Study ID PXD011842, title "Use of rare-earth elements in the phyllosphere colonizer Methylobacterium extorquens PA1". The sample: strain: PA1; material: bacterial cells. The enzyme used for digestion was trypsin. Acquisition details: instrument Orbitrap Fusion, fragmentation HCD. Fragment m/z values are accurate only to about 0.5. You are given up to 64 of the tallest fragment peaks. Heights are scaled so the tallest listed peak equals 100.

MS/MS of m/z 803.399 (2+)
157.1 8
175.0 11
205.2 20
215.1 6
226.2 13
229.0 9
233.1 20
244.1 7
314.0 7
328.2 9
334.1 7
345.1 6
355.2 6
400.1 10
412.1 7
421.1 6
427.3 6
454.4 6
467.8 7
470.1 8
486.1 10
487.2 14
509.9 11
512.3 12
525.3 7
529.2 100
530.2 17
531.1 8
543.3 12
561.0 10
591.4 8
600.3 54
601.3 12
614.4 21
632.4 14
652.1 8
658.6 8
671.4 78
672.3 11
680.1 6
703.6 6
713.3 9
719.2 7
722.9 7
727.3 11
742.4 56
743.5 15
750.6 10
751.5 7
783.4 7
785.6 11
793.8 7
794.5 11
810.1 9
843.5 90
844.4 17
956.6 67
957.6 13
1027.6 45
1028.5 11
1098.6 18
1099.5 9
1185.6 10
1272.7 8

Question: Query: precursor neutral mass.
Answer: Neutral mass = 2 × (m/z − 1.00728) = 1604.783 Da.

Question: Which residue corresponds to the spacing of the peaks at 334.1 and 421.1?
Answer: Difference 87.0, in line with serine (S) (residue mass 87.0).

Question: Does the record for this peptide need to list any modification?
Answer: No, none to report.

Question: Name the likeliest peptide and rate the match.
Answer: TMTSSAALTAAAPQER
How sure: 0.99

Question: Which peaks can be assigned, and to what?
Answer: 175.0 y1+ | 529.2 y4+ | 600.3 y5+ | 671.4 y6+ | 742.4 y7+ | 843.5 y8+ | 956.6 y9+ | 1027.6 y10+ | 1098.6 y11+ | 1185.6 y12+ | 1272.7 y13+ | 233.1 b2+ | 334.1 b3+ | 421.1 b4+ | 157.1 y1-H2O+ | 512.3 y4-NH3+ | 215.1 b2-H2O+ | 632.4 b7-H2O+ | 205.2 a2+ | 794.5 prec-H2O++ | 530.2 y4+ 13C | 601.3 y5+ 13C | 672.3 y6+ 13C | 743.5 y7+ 13C | 844.4 y8+ 13C | 957.6 y9+ 13C | 1028.5 y10+ 13C | 1099.5 y11+ 13C

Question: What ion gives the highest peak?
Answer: The peak at m/z 529.2 comes from y4+, that is, the last 4 residues (PQER), charge 1+.